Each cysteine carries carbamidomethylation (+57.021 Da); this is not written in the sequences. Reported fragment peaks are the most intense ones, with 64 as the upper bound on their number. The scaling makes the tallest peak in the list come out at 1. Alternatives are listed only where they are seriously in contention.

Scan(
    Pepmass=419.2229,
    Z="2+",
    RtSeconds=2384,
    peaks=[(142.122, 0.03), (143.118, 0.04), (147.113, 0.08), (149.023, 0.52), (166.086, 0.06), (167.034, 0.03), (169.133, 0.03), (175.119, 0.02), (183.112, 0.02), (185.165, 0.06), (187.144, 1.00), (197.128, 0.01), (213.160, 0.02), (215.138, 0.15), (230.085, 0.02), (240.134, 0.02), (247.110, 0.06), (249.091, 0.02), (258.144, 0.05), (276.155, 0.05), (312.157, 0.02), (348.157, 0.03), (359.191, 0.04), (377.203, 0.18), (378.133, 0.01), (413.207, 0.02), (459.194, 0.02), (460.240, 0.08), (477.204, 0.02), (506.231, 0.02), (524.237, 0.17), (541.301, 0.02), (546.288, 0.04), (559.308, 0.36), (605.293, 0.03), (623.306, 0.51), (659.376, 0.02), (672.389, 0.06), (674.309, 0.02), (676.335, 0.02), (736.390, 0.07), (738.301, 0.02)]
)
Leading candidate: TLVM[Oxidation]TEK (firm)
Mods: oxidation on M4
Formula: C35H64N8O13S
Cleavages seen: 6 of 6
Order taken from the database: none
Marked peaks: 147.113 [y1]; 185.165 [internal LV-28]; 187.144 [a2]; 197.128 [b2-18]; 213.160 [internal LV]; 215.138 [b2]; 247.110 [internal VM[Oxidation]]; 249.091 [internal M[Oxidation]T]; 258.144 [y2-18]; 276.155 [y2]; 312.157 [y5^2]; 348.157 [internal VM[Oxidation]T]; 359.191 [y3-18]; 377.203 [y3]; 378.133 [internal M[Oxidation]TE]; 460.240 [y4-64]; 477.204 [internal VM[Oxidation]TE]; 506.231 [y4-18]; 524.237 [y4]; 559.308 [y5-64]; 605.293 [y5-18]; 623.306 [y5]; 672.389 [y6-64]; 736.390 [y6]

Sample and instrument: Sample details: organism: Bdellovibrio bacteriovorus; material: cells; extract: whole cell extract; method: Q Exactive, HCD, 120 min gradient. Digestion of the proteins employed trypsin. These are HCD spectra.